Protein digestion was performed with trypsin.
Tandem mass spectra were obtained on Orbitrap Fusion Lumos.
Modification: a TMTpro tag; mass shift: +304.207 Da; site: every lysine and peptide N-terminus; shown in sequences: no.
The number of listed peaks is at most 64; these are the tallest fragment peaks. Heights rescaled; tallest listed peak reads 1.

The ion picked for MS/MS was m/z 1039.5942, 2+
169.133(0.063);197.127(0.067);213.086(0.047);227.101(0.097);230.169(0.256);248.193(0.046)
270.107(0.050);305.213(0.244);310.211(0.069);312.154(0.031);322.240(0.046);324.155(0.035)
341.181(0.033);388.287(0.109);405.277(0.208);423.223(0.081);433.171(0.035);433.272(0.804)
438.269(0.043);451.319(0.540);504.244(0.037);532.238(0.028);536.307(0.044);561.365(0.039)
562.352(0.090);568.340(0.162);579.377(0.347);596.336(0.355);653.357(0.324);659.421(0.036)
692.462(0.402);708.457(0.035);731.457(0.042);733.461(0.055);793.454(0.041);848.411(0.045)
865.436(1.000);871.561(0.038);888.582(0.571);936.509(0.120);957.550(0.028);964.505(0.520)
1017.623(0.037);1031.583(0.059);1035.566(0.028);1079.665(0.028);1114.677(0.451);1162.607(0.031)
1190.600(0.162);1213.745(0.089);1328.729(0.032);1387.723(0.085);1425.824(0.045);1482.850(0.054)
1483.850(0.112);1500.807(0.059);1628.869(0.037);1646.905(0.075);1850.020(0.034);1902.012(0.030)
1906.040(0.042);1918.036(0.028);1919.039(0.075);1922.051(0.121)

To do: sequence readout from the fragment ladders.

The 2+ precursor at m/z 1039.5942 corresponds to a neutral mass of 2077.174 Da.

y ladder from the C-terminus, baseline water + proton = 19.018:
y1 451.319: +432.301 = K(+304.21)
y2 579.377: +128.058 = Q
y3 692.462: +113.085 = L/I
y5 888.582: +196.120 = possibly P + V
y6 1017.623: +129.041 = E
y7 1114.677: +97.054 = P
y8 1213.745: +99.068 = V
y10 1425.824: +212.079 = possibly D + P
y11 1482.850: +57.026 = G
Going from the last y ion to the whole peptide (MH+): 595.33 = possibly Q + Y, after taking off the terminal +304.21

Series: b; read from: N-terminus; start: a proton (1.007):
b1 433.272: +432.265 = Q with the terminal +304.21
b2 596.336: +163.064 = Y
b3 653.357: +57.021 = G
b5 865.436: +212.079 = possibly D + P
b6 964.505: +99.069 = V
b8 1190.600: +226.095 = possibly E + P

Together the steps give QYG{212.079}VPE{196.120}LQK, with each open stretch written as its mass. L is written for L/I.

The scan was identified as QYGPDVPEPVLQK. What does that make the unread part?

212.079 Da is PD, whose residues add up to 212.080.
196.120 Da is PV, whose residues add up to 196.121.
Its calculated mass is 2077.170 Da, and the precursor gives 2077.174.

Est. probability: 0.99
Fragment ions: internal VP-CO at 169.133, internal VP at 197.127, internal PD at 213.086, internal PE at 227.101, internal GPD at 270.107, intact tag at 305.213, internal PVL at 310.211, internal PDV at 312.154, internal PEP at 324.155, a1 at 405.277, internal VPEP at 423.223, internal YGPD at 433.171, b1 at 433.272, internal PVLQ at 438.269, y1 at 451.319, internal PEPVL at 536.307, y2-H2O at 561.365, y2-NH3 at 562.352, a2 at 568.340, y2 at 579.377, b2 at 596.336, b3 at 653.357, y3 at 692.462, b5-NH3 at 848.411, b5 at 865.436, y5-NH3 at 871.561, y5 at 888.582, a6 at 936.509, b6 at 964.505, y6 at 1017.623, y7 at 1114.677, a8 at 1162.607, b8 at 1190.600, y8 at 1213.745, y10 at 1425.824, y11 at 1482.850, y12-NH3 at 1628.869